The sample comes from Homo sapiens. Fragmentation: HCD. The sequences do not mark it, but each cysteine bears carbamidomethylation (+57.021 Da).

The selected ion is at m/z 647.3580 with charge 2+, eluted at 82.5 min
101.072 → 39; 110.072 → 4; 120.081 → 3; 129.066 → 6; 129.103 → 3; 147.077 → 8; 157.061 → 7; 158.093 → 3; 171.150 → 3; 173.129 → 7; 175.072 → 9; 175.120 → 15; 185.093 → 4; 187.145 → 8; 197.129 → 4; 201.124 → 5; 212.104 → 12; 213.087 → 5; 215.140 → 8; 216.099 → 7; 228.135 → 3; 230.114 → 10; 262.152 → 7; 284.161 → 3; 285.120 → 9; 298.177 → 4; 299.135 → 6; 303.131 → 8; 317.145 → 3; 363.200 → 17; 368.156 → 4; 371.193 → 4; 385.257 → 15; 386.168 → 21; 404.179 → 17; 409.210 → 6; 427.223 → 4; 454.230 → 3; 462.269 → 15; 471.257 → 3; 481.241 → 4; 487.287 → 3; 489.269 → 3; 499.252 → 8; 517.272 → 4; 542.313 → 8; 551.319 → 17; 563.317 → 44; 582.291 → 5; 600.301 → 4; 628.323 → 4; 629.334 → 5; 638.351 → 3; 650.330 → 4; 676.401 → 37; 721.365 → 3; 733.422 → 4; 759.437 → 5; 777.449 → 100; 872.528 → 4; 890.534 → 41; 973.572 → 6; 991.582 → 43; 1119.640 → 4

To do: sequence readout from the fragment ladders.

The neutral mass calculated from the precursor m/z 647.3580 and charge 2+ is 1292.701 Da.

From the C-terminus, the y series, with water plus one proton (19.018) as its origin:
y1 175.120: +156.102 = R
y2 262.152: +87.032 = S
y3 363.200: +101.048 = T
y4 462.269: +99.069 = V
y5 563.317: +101.048 = T
y6 676.401: +113.084 = L/I
y7 777.449: +101.048 = T
y8 890.534: +113.085 = L/I
y9 991.582: +101.048 = T
y10 1119.640: +128.058 = Q
Between the last y ion and the whole peptide (MH+): 174.07 = perhaps S + S

b-ion ladder, read starting at the N-terminus, from a single proton (1.007):
b2 175.072: +174.065 = perhaps S + S
b3 303.131: +128.059 = Q
b4 404.179: +101.048 = T

What the steps support is <174.065>QTLTLTVTSR; they leave the rest open. Mass does not tell L from I, so L stands for either.

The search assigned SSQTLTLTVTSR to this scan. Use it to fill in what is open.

SS weighs 174.064, for the gap of 174.065.
Whole peptide: calculated 1292.694 Da, measured 1292.701.

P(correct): 0.99
Fragment annotation: 101.072: immonium Q, 147.077: a2, 157.061: b2-18, 158.093: y1-17, 173.129: int(TV-28), 175.072: b2, 175.120: y1, 187.145: int(TL-28), 197.129: int(TL-18), 201.124: int(TV), 212.104: int(QT-18), 215.140: int(TL), 216.099: int(SQ), 230.114: int(QT), 262.152: y2, 285.120: b3-18, 299.135: int(SQT-18), 303.131: b3, 317.145: int(SQT), 363.200: y3, 386.168: b4-18, 404.179: b4, 462.269: y4, 487.287: y9-18^2, 499.252: b5-18, 551.319: y10-18^2, 563.317: y5, 600.301: b6-18, 638.351: parent-18^2, 676.401: y6, 759.437: y7-18, 777.449: y7, 872.528: y8-18, 890.534: y8, 973.572: y9-18, 991.582: y9, 1119.640: y10